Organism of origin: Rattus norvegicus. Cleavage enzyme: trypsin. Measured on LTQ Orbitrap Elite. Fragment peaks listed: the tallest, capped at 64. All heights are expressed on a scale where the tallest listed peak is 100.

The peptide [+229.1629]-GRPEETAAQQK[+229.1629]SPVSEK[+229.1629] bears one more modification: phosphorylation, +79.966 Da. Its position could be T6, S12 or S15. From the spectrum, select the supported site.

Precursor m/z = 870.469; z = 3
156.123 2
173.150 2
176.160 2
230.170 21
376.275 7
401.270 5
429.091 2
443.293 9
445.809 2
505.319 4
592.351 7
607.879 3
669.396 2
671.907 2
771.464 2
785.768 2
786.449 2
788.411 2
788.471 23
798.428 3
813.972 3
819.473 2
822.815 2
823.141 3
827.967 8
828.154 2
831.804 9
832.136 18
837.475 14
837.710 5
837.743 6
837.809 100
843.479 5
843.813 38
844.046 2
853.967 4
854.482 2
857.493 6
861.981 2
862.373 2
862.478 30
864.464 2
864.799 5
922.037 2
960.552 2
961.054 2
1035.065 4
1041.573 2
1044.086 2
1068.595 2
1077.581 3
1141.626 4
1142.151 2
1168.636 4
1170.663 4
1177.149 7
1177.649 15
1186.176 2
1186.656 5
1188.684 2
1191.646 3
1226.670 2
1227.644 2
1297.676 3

Putting the modification on S12 matches y3 at 592.351 and y5 at 788.471; putting it on S15 does not. The ions b11++ at 827.967 and b10 at 1297.676 fit S12 and not T6. The modified site is S12, giving [+229.1629]-GRPEETAAQQK[+229.1629]S[+79.9663]PVSEK[+229.1629].

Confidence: 99%
Matched peaks: 230.170 = tag ion; 376.275 = y1; 443.293 = b2; 505.319 = y2; 592.351 = y3; 607.879 = y7-H3PO4++; 671.907 = y8-H3PO4++; 771.464 = y10-H3PO4++; 788.471 = y5; 798.428 = b5; 827.967 = b11++; 837.809 = prec-H3PO4+++; 857.493 = y6-H3PO4; 862.478 = b12-H3PO4++; 864.464 = prec-H2O+++; 864.799 = prec-NH3+++; 1035.065 = y15-H3PO4++; 1297.676 = b10